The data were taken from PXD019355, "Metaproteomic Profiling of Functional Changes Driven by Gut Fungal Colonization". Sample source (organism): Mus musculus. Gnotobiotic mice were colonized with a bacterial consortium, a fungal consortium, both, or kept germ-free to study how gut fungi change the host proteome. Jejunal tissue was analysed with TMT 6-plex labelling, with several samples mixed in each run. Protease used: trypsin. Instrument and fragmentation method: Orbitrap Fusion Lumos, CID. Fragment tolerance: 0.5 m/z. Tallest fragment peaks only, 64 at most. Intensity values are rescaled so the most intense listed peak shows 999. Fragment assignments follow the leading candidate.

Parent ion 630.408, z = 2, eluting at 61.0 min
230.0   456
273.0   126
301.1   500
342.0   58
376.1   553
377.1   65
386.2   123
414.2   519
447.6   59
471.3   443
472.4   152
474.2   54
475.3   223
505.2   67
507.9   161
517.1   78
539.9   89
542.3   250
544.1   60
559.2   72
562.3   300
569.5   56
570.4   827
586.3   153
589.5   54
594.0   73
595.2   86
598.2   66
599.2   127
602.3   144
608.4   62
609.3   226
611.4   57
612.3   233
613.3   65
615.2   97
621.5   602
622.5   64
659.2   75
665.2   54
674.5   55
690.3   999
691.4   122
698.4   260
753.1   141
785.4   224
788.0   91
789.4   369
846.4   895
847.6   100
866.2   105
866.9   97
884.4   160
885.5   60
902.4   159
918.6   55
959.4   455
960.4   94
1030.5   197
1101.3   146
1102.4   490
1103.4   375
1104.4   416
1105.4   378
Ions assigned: 376.1 -> y1 +K[TMT6plex] | 475.3 -> y2 +V | 562.3 -> y3 +S | 690.3 -> y5 +GA | 789.4 -> y6 +V | 846.4 -> y7 +G | 959.4 -> y8 +L | 301.1 -> b1 +[TMT6plex]-A | 414.2 -> b2 +L | 471.3 -> b3 +G | 570.4 -> b4 +V | 698.4 -> b6 +GA | 785.4 -> b7 +S | 884.4 -> b8 +V | 615.2 -> y4-H2O | 609.3 -> b5-H2O | 273.0 -> a1 | 386.2 -> a2 | 542.3 -> a4 | 621.5 -> p-H2O²⁺ | 377.1 -> y1 13C | 472.4 -> b3 13C | 691.4 -> y5 13C | 885.5 -> b8 13C | 960.4 -> y8 13C
Potential peptides:
1) [TMT6plex]-ALGVGASVK[TMT6plex] (prob. 99%)
Mods: a TMT 6/10/11-plex tag on the N-terminus and a TMT 6/10/11-plex tag on K9; Molecular formula: C51[13C]8H104N12[15N]2O15; Calculated monoisotopic mass: 1258.8015 Da; Explained intensity: 62%; Source protein: Peroxisomal multifunctional enzyme type 2 (Hsd17b4, P51660); Precursor neutral mass: 1258.801 Da; Order not shown by the fragments: G5-A6